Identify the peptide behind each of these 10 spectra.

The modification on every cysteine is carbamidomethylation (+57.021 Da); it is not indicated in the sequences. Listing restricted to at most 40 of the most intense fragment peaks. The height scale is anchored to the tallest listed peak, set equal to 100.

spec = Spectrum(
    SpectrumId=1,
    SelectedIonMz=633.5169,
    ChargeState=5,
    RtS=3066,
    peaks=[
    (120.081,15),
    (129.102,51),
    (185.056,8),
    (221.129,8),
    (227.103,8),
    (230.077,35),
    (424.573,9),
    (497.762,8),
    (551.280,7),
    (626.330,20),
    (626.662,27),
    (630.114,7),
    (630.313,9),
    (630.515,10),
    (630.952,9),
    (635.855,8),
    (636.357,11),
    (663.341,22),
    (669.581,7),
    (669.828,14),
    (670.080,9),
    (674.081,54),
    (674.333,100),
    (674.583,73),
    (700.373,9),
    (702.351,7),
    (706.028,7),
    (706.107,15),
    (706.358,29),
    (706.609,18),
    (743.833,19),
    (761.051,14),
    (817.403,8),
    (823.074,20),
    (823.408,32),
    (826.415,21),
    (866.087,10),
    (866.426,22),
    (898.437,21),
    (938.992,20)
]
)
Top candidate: DNLKPEGEFEQPKHDEWRPAERVTQK (good)
Formula: C138H211N41O45; Precursor error: -0.0 ppm; Residues the ladder does not order: D1-N2, L3-K4, G7-E8, F9-Q11, P12-K13, H14-D15, W17-K26
Identified fragments: 635.855 -> y10^2 | 700.373 -> y11^2 | 826.415 -> y13^2 | 551.280 -> y13^3 | 938.992 -> y15^2 | 626.330 -> y15^3 | 761.051 -> y18^3 | 823.074 -> y20^3 | 866.087 -> y21^3 | 898.437 -> y22^3 | 230.077 -> b2 | 129.102 -> y1-18 | 630.114 -> parent-17^5 | 120.081 -> F immonium | 626.662 -> y15^3 isotope | 630.313 -> parent-17^5 isotope | 630.515 -> parent-17^5 2nd isotope | 636.357 -> y10^2 isotope | 823.408 -> y20^3 isotope | 866.426 -> y21^3 isotope

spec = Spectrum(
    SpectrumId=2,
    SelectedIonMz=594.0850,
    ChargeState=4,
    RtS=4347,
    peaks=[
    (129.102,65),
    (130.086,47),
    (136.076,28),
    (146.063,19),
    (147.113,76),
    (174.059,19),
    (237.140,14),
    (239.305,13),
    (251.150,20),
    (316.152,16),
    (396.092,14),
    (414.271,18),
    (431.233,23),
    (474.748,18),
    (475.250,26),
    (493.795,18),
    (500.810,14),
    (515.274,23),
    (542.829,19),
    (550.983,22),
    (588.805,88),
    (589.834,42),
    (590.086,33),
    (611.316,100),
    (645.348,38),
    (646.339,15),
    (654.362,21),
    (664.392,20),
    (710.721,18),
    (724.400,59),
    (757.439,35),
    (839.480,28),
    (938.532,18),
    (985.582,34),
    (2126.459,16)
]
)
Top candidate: LRPEDIHSVEIVGGSTRIPAVK (good)
Formula: C104H177N31O32; Precursor error: -2.8 ppm; Residues the ladder does not order: L1-D5, V9-E10, G13-I18, P19-V21
Identified fragments: 147.113 -> y1 | 414.271 -> y4 | 985.582 -> y10 | 542.829 -> y11^2 | 611.316 -> b5 | 724.400 -> b6 | 431.233 -> b7^2 | 474.748 -> b8^2 | 588.805 -> b10^2 | 645.348 -> b11^2 | 129.102 -> y1-18 | 130.086 -> y1-17 | 515.274 -> b9-18^2 | 589.834 -> parent-17^4 | 251.150 -> IH internal | 316.152 -> SVE internal | 590.086 -> parent-17^4 isotope

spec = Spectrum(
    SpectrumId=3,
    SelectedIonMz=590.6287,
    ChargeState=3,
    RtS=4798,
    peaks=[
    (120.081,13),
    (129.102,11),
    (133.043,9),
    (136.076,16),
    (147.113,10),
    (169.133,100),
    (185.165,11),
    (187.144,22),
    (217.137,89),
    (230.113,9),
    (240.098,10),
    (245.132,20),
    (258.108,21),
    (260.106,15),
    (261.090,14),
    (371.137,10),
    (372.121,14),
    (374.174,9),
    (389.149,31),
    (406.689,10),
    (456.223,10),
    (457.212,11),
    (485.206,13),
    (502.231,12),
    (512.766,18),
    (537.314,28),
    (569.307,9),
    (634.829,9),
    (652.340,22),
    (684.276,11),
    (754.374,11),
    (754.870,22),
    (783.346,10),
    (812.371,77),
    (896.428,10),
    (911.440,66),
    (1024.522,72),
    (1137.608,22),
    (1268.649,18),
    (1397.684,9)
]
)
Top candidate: LMQEMILVCDAYRK (firm)
Formula: C76H128N20O22S3; Precursor error: -1.8 ppm; Residues the ladder does not order: L1-M2, A11-R13
Identified fragments: 147.113 -> y1 | 537.314 -> y4 | 652.340 -> y5 | 812.371 -> y6 | 406.689 -> y6^2 | 911.440 -> y7 | 456.223 -> y7^2 | 1024.522 -> y8 | 512.766 -> y8^2 | 1137.608 -> y9 | 569.307 -> y9^2 | 1268.649 -> y10 | 634.829 -> y10^2 | 1397.684 -> y11 | 245.132 -> b2 | 502.231 -> b4 | 129.102 -> y1-18 | 754.374 -> y12-18^2 | 754.870 -> y12-17^2 | 485.206 -> b4-17 | 217.137 -> a2 | 230.113 -> QE-28 internal | 240.098 -> QE-18 internal | 258.108 -> QE internal | 260.106 -> MQ internal | 261.090 -> EM internal | 371.137 -> MQE-18 internal | 374.174 -> EMI internal | 389.149 -> MQE internal | 133.043 -> C(cam) immonium | 136.076 -> Y immonium

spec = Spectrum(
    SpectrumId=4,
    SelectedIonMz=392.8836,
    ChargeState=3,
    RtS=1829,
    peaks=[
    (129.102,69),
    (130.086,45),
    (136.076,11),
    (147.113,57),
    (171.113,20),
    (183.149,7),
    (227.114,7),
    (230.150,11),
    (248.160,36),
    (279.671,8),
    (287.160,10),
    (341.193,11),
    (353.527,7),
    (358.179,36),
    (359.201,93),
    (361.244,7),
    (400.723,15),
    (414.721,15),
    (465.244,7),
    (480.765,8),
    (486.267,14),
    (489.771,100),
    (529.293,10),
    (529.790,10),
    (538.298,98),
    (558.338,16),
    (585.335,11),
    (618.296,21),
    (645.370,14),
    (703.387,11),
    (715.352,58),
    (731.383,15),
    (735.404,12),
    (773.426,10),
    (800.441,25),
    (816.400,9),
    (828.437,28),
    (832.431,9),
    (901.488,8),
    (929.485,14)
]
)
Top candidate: TPSRPYNLTK (firm)
Formula: C52H85N15O16; Precursor error: -0.8 ppm; Residues the ladder does not order: S3-R4, P5-N7
Identified fragments: 147.113 -> y1 | 248.160 -> y2 | 361.244 -> y3 | 735.404 -> y6 | 489.771 -> y8^2 | 538.298 -> y9^2 | 816.400 -> b7 | 929.485 -> b8 | 465.244 -> b8^2 | 129.102 -> y1-18 | 130.086 -> y1-17 | 230.150 -> y2-18 | 359.201 -> y6-18^2 | 480.765 -> y8-18^2 | 529.293 -> y9-18^2 | 529.790 -> y9-17^2 | 171.113 -> a2 | 901.488 -> a8 | 341.193 -> PSR internal | 715.352 -> PSRPYN internal | 136.076 -> Y immonium

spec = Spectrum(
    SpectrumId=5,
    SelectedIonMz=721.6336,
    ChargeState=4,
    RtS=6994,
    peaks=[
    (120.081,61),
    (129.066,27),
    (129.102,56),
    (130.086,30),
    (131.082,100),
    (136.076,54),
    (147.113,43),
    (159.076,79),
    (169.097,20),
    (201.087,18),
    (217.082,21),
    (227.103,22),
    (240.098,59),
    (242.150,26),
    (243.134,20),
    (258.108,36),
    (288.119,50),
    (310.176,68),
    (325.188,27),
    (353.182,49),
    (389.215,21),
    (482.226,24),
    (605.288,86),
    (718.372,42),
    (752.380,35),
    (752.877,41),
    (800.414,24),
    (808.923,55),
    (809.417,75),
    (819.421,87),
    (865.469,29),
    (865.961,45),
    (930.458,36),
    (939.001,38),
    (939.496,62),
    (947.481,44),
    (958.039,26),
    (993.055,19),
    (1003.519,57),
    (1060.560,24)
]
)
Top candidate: EQLESEVLGLRAELQQLQTLSENQK (good)
Formula: C122H207N35O45; Precursor error: +2.3 ppm; Residues the ladder does not order: E1-Q2, L3-Q16, S21-E22, N23-Q24
Identified fragments: 147.113 -> y1 | 389.215 -> y3 | 605.288 -> y5 | 718.372 -> y6 | 819.421 -> y7 | 947.481 -> y8 | 1060.560 -> y9 | 258.108 -> b2 | 129.102 -> y1-18 | 130.086 -> y1-17 | 930.458 -> y8-17 | 240.098 -> b2-18 | 353.182 -> b3-18 | 482.226 -> b4-18

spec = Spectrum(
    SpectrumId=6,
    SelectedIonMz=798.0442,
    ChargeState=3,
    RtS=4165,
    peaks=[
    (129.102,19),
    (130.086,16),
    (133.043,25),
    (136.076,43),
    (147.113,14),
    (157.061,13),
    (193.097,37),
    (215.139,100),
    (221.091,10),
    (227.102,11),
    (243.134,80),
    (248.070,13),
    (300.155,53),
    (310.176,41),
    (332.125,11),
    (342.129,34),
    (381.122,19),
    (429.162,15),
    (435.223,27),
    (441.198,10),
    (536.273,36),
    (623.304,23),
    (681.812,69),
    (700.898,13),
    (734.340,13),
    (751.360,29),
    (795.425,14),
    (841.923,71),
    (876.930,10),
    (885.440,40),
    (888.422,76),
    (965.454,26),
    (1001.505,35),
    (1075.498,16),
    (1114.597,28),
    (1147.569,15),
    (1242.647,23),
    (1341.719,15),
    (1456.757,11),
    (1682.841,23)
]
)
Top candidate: LEGYCSPEDVQLIHQSPEYK (firm)
Formula: C105H158N26O36S; Precursor error: +2.3 ppm; Residues the ladder does not order: L1-E2, P7-E8, P17-E18
Identified fragments: 147.113 -> y1 | 310.176 -> y2 | 536.273 -> y4 | 623.304 -> y5 | 751.360 -> y6 | 888.422 -> y7 | 1001.505 -> y8 | 1114.597 -> y9 | 1242.647 -> y10 | 1341.719 -> y11 | 1456.757 -> y12 | 1682.841 -> y14 | 841.923 -> y14^2 | 885.440 -> y15^2 | 965.454 -> y16^2 | 1075.498 -> y18^2 | 243.134 -> b2 | 300.155 -> b3 | 129.102 -> y1-18 | 130.086 -> y1-17 | 734.340 -> y6-17 | 876.930 -> y15-17^2 | 215.139 -> a2 | 193.097 -> GY-28 internal | 221.091 -> GY internal | 227.102 -> PE internal | 248.070 -> CS internal | 342.129 -> PED internal | 381.122 -> GYC internal | 429.162 -> SPED internal | 441.198 -> PEDV internal | 133.043 -> C(cam) immonium | 136.076 -> Y immonium

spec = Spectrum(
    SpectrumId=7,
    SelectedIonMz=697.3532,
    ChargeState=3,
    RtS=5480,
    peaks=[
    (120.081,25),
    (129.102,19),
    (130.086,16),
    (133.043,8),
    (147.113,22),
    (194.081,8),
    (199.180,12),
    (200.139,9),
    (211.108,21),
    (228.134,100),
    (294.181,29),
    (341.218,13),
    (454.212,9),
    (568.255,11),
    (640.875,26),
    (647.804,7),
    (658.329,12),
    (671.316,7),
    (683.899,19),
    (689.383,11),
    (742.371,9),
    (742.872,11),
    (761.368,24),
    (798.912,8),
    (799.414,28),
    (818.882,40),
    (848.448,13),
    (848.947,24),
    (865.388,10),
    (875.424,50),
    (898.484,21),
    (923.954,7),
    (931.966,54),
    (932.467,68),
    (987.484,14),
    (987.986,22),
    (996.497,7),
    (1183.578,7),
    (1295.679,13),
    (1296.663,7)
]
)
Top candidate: VQIIDNLLRCPAENCFK (firm)
Formula: C90H148N26O27S2; Precursor error: -3.4 ppm; Residues the ladder does not order: V1-Q2, N6-L7, L8-C10, P11-E13
Identified fragments: 147.113 -> y1 | 294.181 -> y2 | 454.212 -> y3 | 568.255 -> y4 | 865.388 -> y7 | 647.804 -> y10^2 | 761.368 -> y12^2 | 818.882 -> y13^2 | 875.424 -> y14^2 | 931.966 -> y15^2 | 228.134 -> b2 | 341.218 -> b3 | 129.102 -> y1-18 | 130.086 -> y1-17 | 987.484 -> y16-17^2 | 211.108 -> b2-17 | 200.139 -> a2 | 120.081 -> F immonium | 133.043 -> C(cam) immonium | 932.467 -> y15^2 isotope | 987.986 -> y16-17^2 isotope

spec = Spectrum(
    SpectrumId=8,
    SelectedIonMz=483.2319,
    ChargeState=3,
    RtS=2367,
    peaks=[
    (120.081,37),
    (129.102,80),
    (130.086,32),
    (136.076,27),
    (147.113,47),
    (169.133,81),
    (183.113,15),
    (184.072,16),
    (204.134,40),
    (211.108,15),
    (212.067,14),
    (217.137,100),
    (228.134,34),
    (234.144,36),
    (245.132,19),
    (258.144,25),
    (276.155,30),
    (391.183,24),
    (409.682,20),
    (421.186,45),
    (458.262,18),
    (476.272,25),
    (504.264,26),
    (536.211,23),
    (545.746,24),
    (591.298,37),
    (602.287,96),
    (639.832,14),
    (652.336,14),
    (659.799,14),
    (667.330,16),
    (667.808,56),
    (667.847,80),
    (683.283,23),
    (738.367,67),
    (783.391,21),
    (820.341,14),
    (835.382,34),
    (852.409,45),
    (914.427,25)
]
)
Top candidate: IMLNRHFDGCGK (good)
Formula: C61H98N20O17S2; Precursor error: -8.4 ppm; Residues the ladder does not order: N4-R5, G9-C10
Identified fragments: 147.113 -> y1 | 204.134 -> y2 | 421.186 -> y4 | 536.211 -> y5 | 683.283 -> y6 | 820.341 -> y7 | 545.746 -> y9^2 | 602.287 -> y10^2 | 667.808 -> y11^2 | 245.132 -> b2 | 129.102 -> y1-18 | 130.086 -> y1-17 | 217.137 -> a2 | 120.081 -> F immonium

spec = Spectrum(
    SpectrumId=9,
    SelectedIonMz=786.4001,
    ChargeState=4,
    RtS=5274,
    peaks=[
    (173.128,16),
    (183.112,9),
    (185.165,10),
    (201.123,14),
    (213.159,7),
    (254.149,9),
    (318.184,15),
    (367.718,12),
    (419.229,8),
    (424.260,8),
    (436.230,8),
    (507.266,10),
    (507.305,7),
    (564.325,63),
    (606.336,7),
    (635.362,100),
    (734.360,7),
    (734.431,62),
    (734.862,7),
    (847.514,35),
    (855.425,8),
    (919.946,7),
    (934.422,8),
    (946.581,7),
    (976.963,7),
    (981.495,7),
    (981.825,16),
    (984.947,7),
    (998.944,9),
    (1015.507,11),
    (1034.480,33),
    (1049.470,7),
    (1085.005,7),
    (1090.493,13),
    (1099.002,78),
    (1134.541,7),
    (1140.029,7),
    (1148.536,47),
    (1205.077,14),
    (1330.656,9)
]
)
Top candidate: VTAFVPRDGCLNHIEENDEVLVAGFGRK (firm)
Formula: C137H216N40O43S; Precursor error: +1.5 ppm; Residues the ladder does not order: V1-T2, A3-F4, V5-N12, I14-E15, F25-K28
Identified fragments: 507.305 -> y4 | 564.325 -> y5 | 635.362 -> y6 | 318.184 -> y6^2 | 734.431 -> y7 | 367.718 -> y7^2 | 847.514 -> y8 | 424.260 -> y8^2 | 946.581 -> y9 | 981.495 -> y26^3 | 201.123 -> b2 | 419.229 -> b4 | 1330.656 -> b12 | 734.360 -> b13^2 | 855.425 -> b15^2 | 919.946 -> b16^2 | 976.963 -> b17^2 | 1034.480 -> b18^2 | 1099.002 -> b19^2 | 1148.536 -> b20^2 | 1205.077 -> b21^2 | 183.112 -> b2-18 | 254.149 -> b3-18 | 1090.493 -> b19-17^2 | 1140.029 -> b20-17^2 | 173.128 -> a2 | 185.165 -> VL-28 internal | 213.159 -> VL internal | 734.862 -> b13^2 isotope | 981.825 -> y26^3 isotope

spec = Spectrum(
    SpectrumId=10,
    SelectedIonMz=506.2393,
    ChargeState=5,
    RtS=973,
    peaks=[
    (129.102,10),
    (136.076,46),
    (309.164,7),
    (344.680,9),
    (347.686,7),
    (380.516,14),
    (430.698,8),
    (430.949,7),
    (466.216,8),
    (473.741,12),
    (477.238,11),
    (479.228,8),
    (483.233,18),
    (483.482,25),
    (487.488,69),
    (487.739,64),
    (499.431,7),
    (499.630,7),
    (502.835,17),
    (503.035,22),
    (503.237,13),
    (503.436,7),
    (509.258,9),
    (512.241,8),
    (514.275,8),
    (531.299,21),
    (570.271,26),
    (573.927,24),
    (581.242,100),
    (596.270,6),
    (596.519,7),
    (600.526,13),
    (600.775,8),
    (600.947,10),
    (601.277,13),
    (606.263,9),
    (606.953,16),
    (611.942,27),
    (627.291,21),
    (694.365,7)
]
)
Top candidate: GHRDDYRPRDQHADNYNRNK (good)
Formula: C103H155N41O35; Precursor error: -0.3 ppm; Residues the ladder does not order: G1-D4, Y6-D14, N17-K20
Identified fragments: 531.299 -> y4 | 694.365 -> y5 | 347.686 -> y5^2 | 466.216 -> b4 | 581.242 -> b5 | 573.927 -> b14^3 | 611.942 -> b15^3 | 129.102 -> y1-18 | 514.275 -> y4-17 | 502.835 -> parent-17^5 | 136.076 -> Y immonium | 503.035 -> parent-17^5 isotope | 503.237 -> parent-17^5 2nd isotope | 503.436 -> parent-17^5 3rd isotope

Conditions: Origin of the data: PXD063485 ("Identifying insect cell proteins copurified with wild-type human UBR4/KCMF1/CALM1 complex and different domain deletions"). Species of origin: Trichoplusia ni. The sample: strain: High Five cells; material: purified recombinant human UBR4/KCMF1/CALM1 complex with copurified insect proteins; extract: HisTrap affinity and size-exclusion purification. The protease here was trypsin. Instrument: Orbitrap Exploris 480 (fragmentation by HCD).